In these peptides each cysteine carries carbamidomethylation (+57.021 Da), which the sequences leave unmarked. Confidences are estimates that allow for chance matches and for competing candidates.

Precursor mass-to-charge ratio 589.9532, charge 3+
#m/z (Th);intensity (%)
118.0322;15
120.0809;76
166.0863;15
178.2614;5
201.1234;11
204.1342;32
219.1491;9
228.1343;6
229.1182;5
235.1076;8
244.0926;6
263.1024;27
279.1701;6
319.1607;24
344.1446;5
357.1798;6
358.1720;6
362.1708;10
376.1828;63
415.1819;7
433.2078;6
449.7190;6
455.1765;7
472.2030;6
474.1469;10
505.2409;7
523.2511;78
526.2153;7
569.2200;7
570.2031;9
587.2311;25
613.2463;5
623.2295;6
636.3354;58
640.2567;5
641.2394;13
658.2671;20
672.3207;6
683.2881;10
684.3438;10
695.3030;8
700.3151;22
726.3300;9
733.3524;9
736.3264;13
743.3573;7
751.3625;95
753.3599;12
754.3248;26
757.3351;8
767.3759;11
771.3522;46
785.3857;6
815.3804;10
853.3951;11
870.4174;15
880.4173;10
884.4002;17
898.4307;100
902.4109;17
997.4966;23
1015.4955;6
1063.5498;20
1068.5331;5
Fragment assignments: 204.1342 is y2; 319.1607 is y3; 376.1828 is y4; 523.2511 is y5; 636.3354 is y6; 751.3625 is y7; 898.4307 is y8; 449.7190 is y8^2; 997.4966 is y9; 1068.5331 is y10; 228.1343 is b2; 357.1798 is b3; 472.2030 is b4; 587.2311 is b5; 700.3151 is b6; 771.3522 is b7; 870.4174 is b8; 358.1720 is y4-H2O; 733.3524 is y7-H2O; 880.4173 is y8-H2O; 455.1765 is b4-NH3; 569.2200 is b5-H2O; 570.2031 is b5-NH3; 683.2881 is b6-NH3; 754.3248 is b7-NH3; 853.3951 is b8-NH3; 672.3207 is a6; 743.3573 is a7; 201.1234 is int(DL-CO); 229.1182 is int(DL); 235.1076 is int(FD-CO); 244.0926 is int(NE); 263.1024 is int(FD); 344.1446 is int(DDL); 362.1708 is int(VFD); 415.1819 is int(DDLA); 433.2078 is int(AVFD); 474.1469 is int(NEDD); 120.0809 is immonium F
ID: LNEDDLAVFDLFGN[Deamidated]GK, probability 0.99
Formula: C79H118N18O28
Calculated monoisotopic mass: 1766.8363 Da
Error: +0.8 ppm
Backbone bonds with an ion: 13 of 15
Species: Saccharomyces cerevisiae
Precursor neutral mass: 1766.838 Da
Residues whose order the peaks leave open: L1-N2, G15-K16

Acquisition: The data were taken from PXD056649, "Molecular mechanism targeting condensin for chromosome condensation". Source species: Saccharomyces cerevisiae. Conditions of this sample: material: recombinant full-length Sgo1 with condensin holo-complex; treatment: BS3 crosslinking; extract: gel band, GluC then trypsin digest. Peptides were generated by digestion with trypsin. What were the spectra measured on? Orbitrap Fusion Lumos.